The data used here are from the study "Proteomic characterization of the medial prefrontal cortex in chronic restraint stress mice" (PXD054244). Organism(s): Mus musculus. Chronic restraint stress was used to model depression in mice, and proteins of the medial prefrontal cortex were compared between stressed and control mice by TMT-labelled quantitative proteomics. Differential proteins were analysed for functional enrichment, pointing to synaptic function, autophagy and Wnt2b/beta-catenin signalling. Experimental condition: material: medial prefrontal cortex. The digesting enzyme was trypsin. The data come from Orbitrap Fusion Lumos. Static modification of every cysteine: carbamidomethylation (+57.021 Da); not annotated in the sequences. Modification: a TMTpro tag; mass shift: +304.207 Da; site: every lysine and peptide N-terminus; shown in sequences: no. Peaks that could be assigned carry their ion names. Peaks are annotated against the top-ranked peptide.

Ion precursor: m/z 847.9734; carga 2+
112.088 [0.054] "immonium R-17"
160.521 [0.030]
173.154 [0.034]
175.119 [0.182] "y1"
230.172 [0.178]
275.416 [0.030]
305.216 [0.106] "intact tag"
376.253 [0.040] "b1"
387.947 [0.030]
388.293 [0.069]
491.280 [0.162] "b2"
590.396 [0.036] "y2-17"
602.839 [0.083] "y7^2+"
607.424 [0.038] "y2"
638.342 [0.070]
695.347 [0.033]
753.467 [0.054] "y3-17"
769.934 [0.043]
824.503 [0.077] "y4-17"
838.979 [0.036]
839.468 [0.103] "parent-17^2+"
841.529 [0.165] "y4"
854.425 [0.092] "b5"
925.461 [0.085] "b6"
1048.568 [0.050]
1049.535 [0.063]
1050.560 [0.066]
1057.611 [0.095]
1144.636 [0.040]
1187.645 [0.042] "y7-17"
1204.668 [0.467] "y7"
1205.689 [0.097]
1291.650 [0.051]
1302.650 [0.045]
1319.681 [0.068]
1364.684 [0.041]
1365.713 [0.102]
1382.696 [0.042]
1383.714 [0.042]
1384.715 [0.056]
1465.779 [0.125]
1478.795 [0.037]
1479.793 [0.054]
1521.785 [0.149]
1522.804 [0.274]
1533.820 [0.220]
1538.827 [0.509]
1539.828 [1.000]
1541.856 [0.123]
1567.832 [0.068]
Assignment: ADFSEAYKR
Match confidence: very strong, 99%
PTMs: only the fixed ones | Molecular formula: C64[13C]14H121N15[15N]4O22 | Matched intensity: 31% | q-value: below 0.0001 | From protein: 2',3'-cyclic-nucleotide 3'-phosphodiesterase (Cnp, P16330) | Protein positions: 94-102 | Neutral mass: 1693.932 Da | Order not fixed by the main ion series: F3-E5